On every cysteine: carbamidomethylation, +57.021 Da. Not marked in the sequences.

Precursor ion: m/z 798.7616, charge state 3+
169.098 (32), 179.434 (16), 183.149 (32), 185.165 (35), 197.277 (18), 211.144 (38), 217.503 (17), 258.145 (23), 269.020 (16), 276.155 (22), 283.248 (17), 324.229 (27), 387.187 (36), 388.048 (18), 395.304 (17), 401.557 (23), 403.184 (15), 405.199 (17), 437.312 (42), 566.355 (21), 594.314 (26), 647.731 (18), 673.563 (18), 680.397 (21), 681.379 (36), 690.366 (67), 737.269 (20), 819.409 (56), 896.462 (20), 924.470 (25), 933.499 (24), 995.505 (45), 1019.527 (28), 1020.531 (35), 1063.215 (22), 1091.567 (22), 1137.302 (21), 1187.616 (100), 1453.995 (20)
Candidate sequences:
1. LVPLLLEDGGEAPASLETALEEK [strong]
Molecular formula: C106H176N24O38; Calculated monoisotopic mass: 2393.2577 Da; Mass error: +2.2 ppm; Share of listed intensity explained: 53%; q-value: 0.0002; Protein match: Cytoplasmic dynein 1 heavy chain 1 (DYNC1H1, A0A671V6I0); Residues whose order the peaks leave open: L1-V2, P3-A12, P13-A14, S15-L16, T18-L20, E22-K23
Matched peaks:
| m/z | ion |
|---|---|
| 185.165 | a2 |
| 258.145 | y2-H2O |
| 276.155 | y2 |
| 324.229 | internal PLL |
| 387.187 | y3-H2O |
| 405.199 | y3 |
| 437.312 | internal PLLL |
| 566.355 | internal PLLLE |
| 594.314 | y11++ |
| 681.379 | internal PLLLED |
| 690.366 | y6 |
| 819.409 | y7 |
| 1019.527 | y9 |
| 1020.531 | y9 isotope |
| 1091.567 | y21++ |
| 1187.616 | y11 |

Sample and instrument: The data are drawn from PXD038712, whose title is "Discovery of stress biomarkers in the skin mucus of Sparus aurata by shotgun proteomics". The sample was prepared from Sparus aurata. Experimental condition: material: skin mucus; treatment: hypoxia. The peptides come from proteins digested with trypsin. Spectra were acquired on Q Exactive.